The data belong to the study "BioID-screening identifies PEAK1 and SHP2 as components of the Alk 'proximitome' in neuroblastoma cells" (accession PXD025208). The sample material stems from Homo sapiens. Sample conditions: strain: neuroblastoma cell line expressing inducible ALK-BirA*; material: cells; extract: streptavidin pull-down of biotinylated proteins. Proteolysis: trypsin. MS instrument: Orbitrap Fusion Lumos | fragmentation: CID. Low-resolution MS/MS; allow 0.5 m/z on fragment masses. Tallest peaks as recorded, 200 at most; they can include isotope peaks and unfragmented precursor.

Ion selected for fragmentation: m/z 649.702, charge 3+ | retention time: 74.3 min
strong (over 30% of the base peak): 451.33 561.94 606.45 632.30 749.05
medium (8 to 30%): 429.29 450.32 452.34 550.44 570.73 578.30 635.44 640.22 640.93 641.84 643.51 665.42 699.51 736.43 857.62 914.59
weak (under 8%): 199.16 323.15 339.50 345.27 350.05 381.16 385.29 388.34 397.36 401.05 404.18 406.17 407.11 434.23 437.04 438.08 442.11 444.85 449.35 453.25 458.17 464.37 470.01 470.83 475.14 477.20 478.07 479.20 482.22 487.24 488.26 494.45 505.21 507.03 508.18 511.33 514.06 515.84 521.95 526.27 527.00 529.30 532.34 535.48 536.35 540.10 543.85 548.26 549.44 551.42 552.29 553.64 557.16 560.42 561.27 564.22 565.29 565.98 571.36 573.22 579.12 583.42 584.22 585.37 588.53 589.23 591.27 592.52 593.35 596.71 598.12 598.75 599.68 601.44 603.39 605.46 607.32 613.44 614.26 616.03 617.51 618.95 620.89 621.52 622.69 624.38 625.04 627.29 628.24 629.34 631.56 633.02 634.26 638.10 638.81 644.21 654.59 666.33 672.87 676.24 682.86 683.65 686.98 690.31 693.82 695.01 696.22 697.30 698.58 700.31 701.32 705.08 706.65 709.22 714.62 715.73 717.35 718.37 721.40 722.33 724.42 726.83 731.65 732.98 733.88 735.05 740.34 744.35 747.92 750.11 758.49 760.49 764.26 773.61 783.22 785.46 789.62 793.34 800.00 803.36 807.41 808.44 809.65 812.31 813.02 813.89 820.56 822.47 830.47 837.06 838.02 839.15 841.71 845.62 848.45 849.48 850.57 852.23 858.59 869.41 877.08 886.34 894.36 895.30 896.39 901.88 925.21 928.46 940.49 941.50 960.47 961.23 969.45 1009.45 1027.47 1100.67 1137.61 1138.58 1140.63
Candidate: [TMTpro]-MQSAAFSIAADVK[TMTpro]
Match probability: 99%
Also possible: n/a
Molecular formula: C74[13C]14H145N17[15N]4O25S
Calculated monoisotopic mass: 1946.0792 Da
Share of listed intensity explained: 46%
Bond coverage: 8 of 12
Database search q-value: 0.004
Species: Homo sapiens
Neutral mass: 1946.084 Da
Order not shown by the fragments: M1-Q2, S3-A5, S7-I8
Matched peaks: 451.33 = y1, 550.44 = y2, 665.42 = y3, 736.43 = y4, 807.41 = y5, 578.30 = y8++, 564.22 = b2, 940.49 = b6, 570.73 = b8++, 606.45 = b9++, 641.84 = b10++, 699.51 = b11++, 749.05 = b12++, 561.94 = b8-H2O++, 640.22 = y10-H2O++ or y10-NH3++, 452.34 = y1 M+1, 551.42 = y2 M+1, 666.33 = y3 M+1, 808.44 = y5 M+1, 941.50 = b6 M+1